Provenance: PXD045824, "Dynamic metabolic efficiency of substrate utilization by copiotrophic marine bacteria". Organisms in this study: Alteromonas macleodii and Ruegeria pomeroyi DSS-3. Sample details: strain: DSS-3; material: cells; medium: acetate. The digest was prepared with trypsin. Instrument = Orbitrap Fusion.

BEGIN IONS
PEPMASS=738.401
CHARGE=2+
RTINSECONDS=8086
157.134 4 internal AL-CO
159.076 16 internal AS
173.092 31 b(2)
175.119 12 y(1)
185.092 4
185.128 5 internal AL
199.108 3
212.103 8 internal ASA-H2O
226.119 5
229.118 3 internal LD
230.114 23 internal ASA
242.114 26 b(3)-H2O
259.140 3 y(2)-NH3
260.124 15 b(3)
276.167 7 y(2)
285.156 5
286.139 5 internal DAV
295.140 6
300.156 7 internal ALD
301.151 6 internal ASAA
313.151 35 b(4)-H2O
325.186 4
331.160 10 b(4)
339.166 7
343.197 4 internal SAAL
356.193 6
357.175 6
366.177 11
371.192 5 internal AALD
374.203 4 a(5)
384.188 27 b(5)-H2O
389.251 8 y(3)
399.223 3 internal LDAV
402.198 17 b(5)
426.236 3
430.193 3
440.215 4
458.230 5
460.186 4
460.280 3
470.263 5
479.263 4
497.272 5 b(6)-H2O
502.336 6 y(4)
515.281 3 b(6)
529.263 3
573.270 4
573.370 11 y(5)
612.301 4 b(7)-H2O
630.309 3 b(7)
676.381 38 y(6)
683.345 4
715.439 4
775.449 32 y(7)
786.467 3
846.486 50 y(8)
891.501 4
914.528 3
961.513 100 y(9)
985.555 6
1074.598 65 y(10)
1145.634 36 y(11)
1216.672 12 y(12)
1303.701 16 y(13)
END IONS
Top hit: TASAALDAVCALITR
Estimated confidence: 0.99
Calculated monoisotopic mass: 1474.7814 Da | Backbone bonds with an ion: 13 of 14 | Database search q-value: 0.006 | Protein: DNA-binding protein HU (hup, Q5LM20) | Residues: 20-34 | Species: Ruegeria pomeroyi | Order not shown by the fragments: T1-A2